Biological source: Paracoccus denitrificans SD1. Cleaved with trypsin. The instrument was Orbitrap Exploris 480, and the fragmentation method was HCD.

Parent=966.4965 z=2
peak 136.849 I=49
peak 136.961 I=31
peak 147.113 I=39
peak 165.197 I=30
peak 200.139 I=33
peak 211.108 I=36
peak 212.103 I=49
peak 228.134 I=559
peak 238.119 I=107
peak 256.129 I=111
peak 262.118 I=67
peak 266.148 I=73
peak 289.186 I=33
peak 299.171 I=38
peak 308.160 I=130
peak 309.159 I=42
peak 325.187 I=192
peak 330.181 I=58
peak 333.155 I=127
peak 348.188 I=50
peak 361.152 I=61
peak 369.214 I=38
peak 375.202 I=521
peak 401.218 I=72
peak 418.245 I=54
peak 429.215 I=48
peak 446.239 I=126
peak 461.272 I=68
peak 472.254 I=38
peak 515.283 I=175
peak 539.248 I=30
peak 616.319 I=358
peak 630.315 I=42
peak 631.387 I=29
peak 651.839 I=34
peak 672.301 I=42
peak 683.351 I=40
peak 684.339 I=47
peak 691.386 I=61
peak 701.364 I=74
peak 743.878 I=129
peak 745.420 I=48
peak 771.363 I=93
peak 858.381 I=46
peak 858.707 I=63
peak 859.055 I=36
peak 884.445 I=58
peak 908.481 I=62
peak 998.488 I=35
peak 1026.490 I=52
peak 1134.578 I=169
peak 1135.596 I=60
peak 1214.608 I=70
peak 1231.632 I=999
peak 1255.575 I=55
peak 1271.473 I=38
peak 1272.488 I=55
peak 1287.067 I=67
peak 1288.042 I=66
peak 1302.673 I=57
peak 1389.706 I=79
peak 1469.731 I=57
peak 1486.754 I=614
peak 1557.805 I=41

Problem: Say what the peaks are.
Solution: 1231.632 (y11), 1486.754 (y14), 228.134 (b2), 375.202 (b3), 616.319 (y11++), 1134.578 (y10), 743.878 (y14++), 333.155 (int NFA), 446.239 (b4), 256.129 (int APS), 238.119 (int APS-H2O), 1389.706 (y13), 701.364 (b7), 266.148 (int APP), 1214.608 (y11-NH3), 461.272 (y4), 262.118 (int NF), 908.481 (y8), 330.181 (y3-H2O), 1302.673 (y12), 1469.731 (y14-NH3), 418.245 (a4), 348.188 (y3), 745.420 (y7), 429.215 (b4-NH3), 684.339 (b7-NH3), 672.301 (int PPEYNA), 1557.805 (y15), 683.351 (b7-H2O), 147.113 (y1), 211.108 (b2-NH3), 651.839 (y12++), 200.139 (a2)

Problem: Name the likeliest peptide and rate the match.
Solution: INFAPSAPPEYNAVLNSK
Conf.: 0.99

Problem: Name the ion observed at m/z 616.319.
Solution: At m/z 616.319 the ion is y11++, which denotes the last 11 residues (PPEYNAVLNSK), charge 2+.

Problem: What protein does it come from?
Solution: Probable sugar-binding periplasmic protein (Pden_2472, A1B4W5), residues 56 to 73.

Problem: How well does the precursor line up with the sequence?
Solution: The m/z calculates to 966.4967, so the error is -0.2 ppm.